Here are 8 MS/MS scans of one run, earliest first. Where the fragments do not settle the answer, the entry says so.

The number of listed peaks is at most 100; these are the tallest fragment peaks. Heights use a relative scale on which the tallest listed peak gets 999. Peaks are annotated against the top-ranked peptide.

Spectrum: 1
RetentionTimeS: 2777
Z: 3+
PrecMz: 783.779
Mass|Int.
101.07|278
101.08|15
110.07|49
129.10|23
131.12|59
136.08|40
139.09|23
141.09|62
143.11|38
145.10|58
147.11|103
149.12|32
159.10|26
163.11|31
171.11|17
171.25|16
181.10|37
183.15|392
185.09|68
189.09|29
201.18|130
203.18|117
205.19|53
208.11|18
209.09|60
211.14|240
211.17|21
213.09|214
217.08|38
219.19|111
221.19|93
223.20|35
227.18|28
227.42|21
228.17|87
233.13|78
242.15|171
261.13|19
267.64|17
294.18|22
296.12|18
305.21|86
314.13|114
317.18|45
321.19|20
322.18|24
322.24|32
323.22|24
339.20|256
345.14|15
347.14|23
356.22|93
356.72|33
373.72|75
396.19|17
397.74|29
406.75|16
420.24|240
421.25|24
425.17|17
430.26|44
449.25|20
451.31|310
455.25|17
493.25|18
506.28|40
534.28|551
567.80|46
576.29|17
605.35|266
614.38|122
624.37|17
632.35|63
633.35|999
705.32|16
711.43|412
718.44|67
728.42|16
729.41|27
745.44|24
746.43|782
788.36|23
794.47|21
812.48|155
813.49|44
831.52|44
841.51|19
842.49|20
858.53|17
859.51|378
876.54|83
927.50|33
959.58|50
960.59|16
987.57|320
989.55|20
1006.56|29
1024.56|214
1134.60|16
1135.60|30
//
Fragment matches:
101.07 → immonium Q
136.08 → immonium Y
183.15 → PL-28 internal
185.09 → PD-28 internal
189.09 → DT-28 internal
211.14 → PL internal
213.09 → PD internal
217.08 → DT internal
242.15 → LQ internal
296.12 → PDT-18 internal
305.21 → intact tag
314.13 → PDT internal
339.20 → LQP internal
356.22 → y3^2+
397.74 → y4-18^2+
420.24 → b1
451.31 → y1
455.25 → y5-18^2+
506.28 → a2
534.28 → b2
567.80 → y7-18^2+
605.35 → a3
614.38 → y2
633.35 → b3
711.43 → y3
718.44 → a4
728.42 → b4-18
729.41 → b4-17
746.43 → b4
794.47 → y4-18
812.48 → y4
831.52 → a5
841.51 → b5-18
842.49 → b5-17
859.51 → b5
927.50 → y5
959.58 → a6
987.57 → b6
1024.56 → y6
1134.60 → y7-18
ID: [iTRAQ8plex]-N[Deamidated]NVILQPLQPDTPYK[iTRAQ8plex] 90%; or [iTRAQ8plex]-NN[Deamidated]VILQPLQPDTPYK[iTRAQ8plex] 10%
Localization is not certain.

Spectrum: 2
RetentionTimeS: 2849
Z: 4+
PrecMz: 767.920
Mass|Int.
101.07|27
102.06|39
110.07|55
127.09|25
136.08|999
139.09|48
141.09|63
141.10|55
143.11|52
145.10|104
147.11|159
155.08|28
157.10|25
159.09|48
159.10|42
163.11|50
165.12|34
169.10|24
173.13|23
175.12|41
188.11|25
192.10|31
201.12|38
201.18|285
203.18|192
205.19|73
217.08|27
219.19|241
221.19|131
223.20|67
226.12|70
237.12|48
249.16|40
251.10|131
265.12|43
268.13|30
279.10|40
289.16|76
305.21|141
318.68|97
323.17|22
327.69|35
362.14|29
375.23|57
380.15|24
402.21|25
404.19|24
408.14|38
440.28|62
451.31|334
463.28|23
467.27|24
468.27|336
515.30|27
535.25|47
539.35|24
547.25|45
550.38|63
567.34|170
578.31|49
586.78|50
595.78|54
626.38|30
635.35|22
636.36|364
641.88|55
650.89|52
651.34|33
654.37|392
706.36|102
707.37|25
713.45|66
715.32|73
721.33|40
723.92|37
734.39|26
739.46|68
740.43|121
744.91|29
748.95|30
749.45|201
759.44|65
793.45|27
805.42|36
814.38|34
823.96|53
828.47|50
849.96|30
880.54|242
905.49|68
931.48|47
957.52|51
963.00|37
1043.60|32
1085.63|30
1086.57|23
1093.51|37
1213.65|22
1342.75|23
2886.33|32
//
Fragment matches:
102.06 → immonium E
136.08 → immonium Y
173.13 → SL-28 internal
201.12 → SL internal
217.08 → TN[Deamidated] internal
251.10 → N[Deamidated]Y-28 internal
279.10 → N[Deamidated]Y internal
305.21 → intact tag
408.14 → N[Deamidated]YE internal
440.28 → a1
451.31 → y1
468.27 → b1
539.35 → a2
550.38 → y2
567.34 → b2
626.38 → a3
636.36 → b3-18
654.37 → b3
713.45 → y3
723.92 → y7^2+
734.39 → GK[iTRAQ8plex]ED internal
749.45 → b4-18
759.44 → y8^2+
823.96 → y9^2+
828.47 → y4
880.54 → b5
905.49 → y10^2+
957.52 → y5
963.00 → y11^2+
1043.60 → b6
ID: [iTRAQ8plex]-YVSLIYTN[Deamidated]YEAGK[iTRAQ8plex]EDYVK[iTRAQ8plex] 70%; or [iTRAQ8plex]-YVSLIYTNYEAGK[iTRAQ8plex]EDYVK[iTRAQ8plex] via the M+1 peak 20%
The extra dalton could be deamidation or an isotope peak.

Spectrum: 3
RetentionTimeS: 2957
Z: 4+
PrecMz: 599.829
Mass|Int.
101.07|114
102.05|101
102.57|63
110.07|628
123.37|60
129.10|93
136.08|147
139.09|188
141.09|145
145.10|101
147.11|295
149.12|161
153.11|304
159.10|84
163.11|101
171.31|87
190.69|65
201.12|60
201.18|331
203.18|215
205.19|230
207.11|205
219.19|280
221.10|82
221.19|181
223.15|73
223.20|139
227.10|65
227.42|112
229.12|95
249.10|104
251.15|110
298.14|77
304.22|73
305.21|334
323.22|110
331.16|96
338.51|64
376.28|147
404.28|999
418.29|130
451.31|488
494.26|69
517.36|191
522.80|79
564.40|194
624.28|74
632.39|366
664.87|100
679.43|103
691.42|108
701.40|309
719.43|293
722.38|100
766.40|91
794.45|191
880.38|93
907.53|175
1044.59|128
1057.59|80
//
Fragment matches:
101.07 → immonium Q
110.07 → immonium H
223.15 → HL-28 internal
229.12 → LD internal
251.15 → HL internal
305.21 → intact tag
376.28 → a1
404.28 → b1
451.31 → y1
517.36 → b2
522.80 → y6^2+
564.40 → y2
632.39 → b3
664.87 → y9^2+
679.43 → y3
701.40 → b4-18
719.43 → b4
722.38 → y10^2+
794.45 → y4
907.53 → y5
1044.59 → y6
ID: [iTRAQ8plex]-VLDSFSN[Deamidated]GVQHLDDLK[iTRAQ8plex] 85%; or [iTRAQ8plex]-VLDSFSNGVQHLDDLK[iTRAQ8plex] via the M+1 peak 5%
The extra dalton could be deamidation or an isotope peak.

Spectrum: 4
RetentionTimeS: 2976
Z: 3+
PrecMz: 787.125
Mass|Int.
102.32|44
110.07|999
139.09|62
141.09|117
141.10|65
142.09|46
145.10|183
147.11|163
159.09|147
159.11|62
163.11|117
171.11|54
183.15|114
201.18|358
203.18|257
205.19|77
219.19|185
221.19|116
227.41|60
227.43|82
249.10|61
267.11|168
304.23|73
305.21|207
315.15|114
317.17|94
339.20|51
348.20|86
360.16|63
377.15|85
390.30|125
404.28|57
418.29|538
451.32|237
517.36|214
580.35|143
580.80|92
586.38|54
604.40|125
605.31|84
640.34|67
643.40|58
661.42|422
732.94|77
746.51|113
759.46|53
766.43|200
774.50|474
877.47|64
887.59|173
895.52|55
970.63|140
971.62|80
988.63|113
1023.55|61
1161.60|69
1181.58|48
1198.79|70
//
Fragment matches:
110.07 → immonium H
159.09 → immonium W
171.11 → GI internal
249.10 → HE-18 internal
267.11 → HE internal
315.15 → QW internal
348.20 → PIH internal
390.30 → a1
418.29 → b1
451.32 → y1
517.36 → b2
580.35 → y2
580.80 → y6^2+
586.38 → b3-18
604.40 → b3
605.31 → PIHEQ internal
643.40 → b4-18
661.42 → b4
732.94 → b11^2+
746.51 → a5
766.43 → y3
774.50 → b5
877.47 → y4-17
887.59 → b6
970.63 → b7-18
988.63 → b7
1023.55 → y5
ID: [iTRAQ8plex]-IVSGIITPIHEQWEK[iTRAQ8plex] via the M+1 peak 99%

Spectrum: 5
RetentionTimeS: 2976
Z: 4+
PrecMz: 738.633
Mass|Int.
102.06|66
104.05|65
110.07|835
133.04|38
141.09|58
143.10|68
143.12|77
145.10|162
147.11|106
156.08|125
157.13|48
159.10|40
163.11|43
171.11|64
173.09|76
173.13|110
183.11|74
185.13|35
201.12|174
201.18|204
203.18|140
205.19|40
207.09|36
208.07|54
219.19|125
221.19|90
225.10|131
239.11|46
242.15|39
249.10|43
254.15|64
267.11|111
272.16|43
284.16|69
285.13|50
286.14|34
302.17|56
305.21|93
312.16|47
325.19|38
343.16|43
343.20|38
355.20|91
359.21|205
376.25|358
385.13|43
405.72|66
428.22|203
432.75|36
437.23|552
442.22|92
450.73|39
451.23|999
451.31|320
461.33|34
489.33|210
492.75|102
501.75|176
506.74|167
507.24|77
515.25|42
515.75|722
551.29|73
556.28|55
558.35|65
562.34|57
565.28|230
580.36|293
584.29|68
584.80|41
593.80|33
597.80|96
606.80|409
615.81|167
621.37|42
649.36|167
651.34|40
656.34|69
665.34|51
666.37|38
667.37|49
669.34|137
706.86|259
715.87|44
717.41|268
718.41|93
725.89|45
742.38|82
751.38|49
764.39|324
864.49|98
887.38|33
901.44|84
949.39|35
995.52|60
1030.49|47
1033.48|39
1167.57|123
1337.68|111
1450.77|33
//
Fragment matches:
102.06 → immonium E
104.05 → immonium M
110.07 → immonium H
133.04 → immonium C(cam)
157.13 → AI-28 internal
171.11 → IG internal
173.09 → TA internal
173.13 → VT-28 internal
183.11 → VT-18 internal
185.13 → AI internal
201.12 → VT internal
239.11 → HE-28 internal
242.15 → AIG internal
249.10 → HE-18 internal
254.15 → VTA-18 internal
267.11 → HE internal
272.16 → VTA internal
284.16 → TVT-18 internal
285.13 → FH internal
286.14 → IGD internal
302.17 → TVT internal
343.16 → GIGD internal
359.21 → y3^2+
376.25 → b1
432.75 → y4^2+
442.22 → b5-18^2+
451.23 → b5^2+
451.31 → y1
461.33 → a2
489.33 → b2
506.74 → b6-18^2+
507.24 → b6-17^2+
515.75 → b6^2+
556.28 → b7-18^2+
562.34 → y2-18
565.28 → b7^2+
580.36 → y2
584.29 → y7^2+
606.80 → b8-18^2+
615.81 → b8^2+
621.37 → a3
649.36 → b3
656.34 → b9-18^2+
665.34 → b9^2+
669.34 → y9^2+
706.86 → b10-18^2+
715.87 → b10^2+
717.41 → y3
725.89 → y10^2+
742.38 → b11-18^2+
751.38 → b11^2+
764.39 → b4
864.49 → y4
901.44 → b5
995.52 → y5
1030.49 → b6
1167.57 → y7
1337.68 → y9
1450.77 → y10
ID: [iTRAQ8plex]-ALC[Carbamidomethyl]N[Deamidated]HEVTVTAIGIGDMFHEK[iTRAQ8plex] 99%

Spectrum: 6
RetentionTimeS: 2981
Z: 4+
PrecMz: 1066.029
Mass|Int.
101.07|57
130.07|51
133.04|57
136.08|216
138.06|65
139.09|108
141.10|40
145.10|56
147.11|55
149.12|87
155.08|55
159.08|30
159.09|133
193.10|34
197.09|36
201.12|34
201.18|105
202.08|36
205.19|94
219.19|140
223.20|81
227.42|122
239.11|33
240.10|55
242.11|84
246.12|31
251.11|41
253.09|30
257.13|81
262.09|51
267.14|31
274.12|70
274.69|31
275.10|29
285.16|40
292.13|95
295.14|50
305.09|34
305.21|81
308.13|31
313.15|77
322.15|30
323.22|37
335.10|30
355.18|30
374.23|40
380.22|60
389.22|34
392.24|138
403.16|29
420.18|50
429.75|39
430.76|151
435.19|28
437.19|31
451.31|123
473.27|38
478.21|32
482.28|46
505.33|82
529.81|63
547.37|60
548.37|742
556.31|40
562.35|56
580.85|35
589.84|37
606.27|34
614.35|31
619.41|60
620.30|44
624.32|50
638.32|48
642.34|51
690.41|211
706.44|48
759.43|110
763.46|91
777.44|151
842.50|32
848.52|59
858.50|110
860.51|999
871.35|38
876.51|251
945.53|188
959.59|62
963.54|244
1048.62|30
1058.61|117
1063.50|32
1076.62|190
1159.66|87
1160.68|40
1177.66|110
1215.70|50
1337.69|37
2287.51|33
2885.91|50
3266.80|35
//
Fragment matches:
101.07 → immonium Q
133.04 → immonium C(cam)
136.08 → immonium Y
155.08 → PG internal
159.08 → SA internal
159.09 → immonium W
201.12 → SI internal
202.08 → SN internal
242.11 → PGS internal
246.12 → SW-28 internal
257.13 → QQ internal
262.09 → TC[Carbamidomethyl] internal
274.12 → SW internal
274.69 → y2^2+
292.13 → YQ internal
305.09 → C[Carbamidomethyl]SG internal
392.24 → b1
420.18 → YQQ internal
430.76 → y6^2+
451.31 → y1
478.21 → WYQ internal
505.33 → b2
548.37 → y2
562.35 → b3
619.41 → y3
690.41 → b4
706.44 → y4
759.43 → b5-18
763.46 → y5
777.44 → b5
842.50 → y6-18
858.50 → b6-18
860.51 → y6
876.51 → b6
945.53 → b7-18
959.59 → y7
963.54 → b7
1058.61 → b8-18
1076.62 → b8
1159.66 → b9-18
1177.66 → b9
1215.70 → y9
1337.69 → b10
ID: [iTRAQ8plex]-SLGQSVSITC[Carbamidomethyl]SGSSSNVGYGNYVSWYQQVPGSAPK[iTRAQ8plex] via the M+1 peak 50%; or [iTRAQ8plex]-SLGQSVSITC[Carbamidomethyl]SGSSSN[Deamidated]VGYGNYVSWYQQVPGSAPK[iTRAQ8plex] 25%; or [iTRAQ8plex]-SLGQSVSITC[Carbamidomethyl]SGSSSNVGYGN[Deamidated]YVSWYQQVPGSAPK[iTRAQ8plex] 20%
The extra dalton could be deamidation or an isotope peak.

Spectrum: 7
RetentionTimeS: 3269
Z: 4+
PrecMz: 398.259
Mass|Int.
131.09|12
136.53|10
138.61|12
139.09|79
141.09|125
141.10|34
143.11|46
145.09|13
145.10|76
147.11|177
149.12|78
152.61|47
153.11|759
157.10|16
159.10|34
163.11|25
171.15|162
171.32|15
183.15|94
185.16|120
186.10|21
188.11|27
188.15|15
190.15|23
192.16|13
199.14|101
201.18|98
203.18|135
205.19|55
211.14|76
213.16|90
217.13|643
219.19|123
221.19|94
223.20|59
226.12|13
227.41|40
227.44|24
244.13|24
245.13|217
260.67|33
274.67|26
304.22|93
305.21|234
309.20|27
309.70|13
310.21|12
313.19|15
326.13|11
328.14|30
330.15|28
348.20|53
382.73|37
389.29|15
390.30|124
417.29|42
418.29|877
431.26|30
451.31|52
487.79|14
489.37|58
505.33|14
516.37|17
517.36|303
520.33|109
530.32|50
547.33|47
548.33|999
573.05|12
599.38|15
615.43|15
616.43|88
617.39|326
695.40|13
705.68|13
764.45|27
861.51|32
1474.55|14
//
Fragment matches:
260.67 → y2^2+
305.21 → intact tag
309.20 → y3^2+
310.21 → VLP internal
382.73 → y4^2+
390.30 → a1
418.29 → b1
431.26 → y5^2+
451.31 → y1
487.79 → y6^2+
489.37 → a2
517.36 → b2
520.33 → y2
599.38 → y3-18
616.43 → b3
617.39 → y3
764.45 → y4
861.51 → y5
ID: [iTRAQ8plex]-LVVLPFPS[Dehydrated]K[iTRAQ8plex] 90%

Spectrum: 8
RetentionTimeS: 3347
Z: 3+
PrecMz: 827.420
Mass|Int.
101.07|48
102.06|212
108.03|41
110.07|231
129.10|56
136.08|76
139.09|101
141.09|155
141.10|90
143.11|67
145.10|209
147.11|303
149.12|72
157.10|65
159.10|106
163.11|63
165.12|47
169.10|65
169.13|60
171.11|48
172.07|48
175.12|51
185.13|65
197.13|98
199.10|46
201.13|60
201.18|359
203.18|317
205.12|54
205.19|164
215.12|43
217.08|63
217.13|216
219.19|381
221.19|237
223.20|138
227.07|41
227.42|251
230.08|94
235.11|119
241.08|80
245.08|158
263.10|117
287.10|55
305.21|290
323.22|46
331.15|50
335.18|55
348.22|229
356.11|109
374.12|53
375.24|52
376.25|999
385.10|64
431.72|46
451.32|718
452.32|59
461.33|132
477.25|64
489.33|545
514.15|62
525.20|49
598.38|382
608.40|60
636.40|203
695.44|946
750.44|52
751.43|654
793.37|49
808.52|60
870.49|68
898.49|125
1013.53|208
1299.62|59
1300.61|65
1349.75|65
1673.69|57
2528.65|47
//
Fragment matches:
102.06 → immonium E
172.07 → GN internal
227.07 → DE-18 internal
230.08 → ND internal
245.08 → DE internal
263.10 → FD internal
348.22 → y3^2+
376.25 → b1
451.32 → y1
461.33 → a2
489.33 → b2
525.20 → FDFN[Deamidated] internal
598.38 → y2
608.40 → a3
636.40 → b3
695.44 → y3
751.43 → b4
808.52 → y4
898.49 → b5
1013.53 → b6
ID: [iTRAQ8plex]-ALFDFN[Deamidated]GNDEEDLPFK[iTRAQ8plex] 90%

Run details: Species: Capra hircus. The proteins had been digested by trypsin. Which instrument? Q Exactive HF.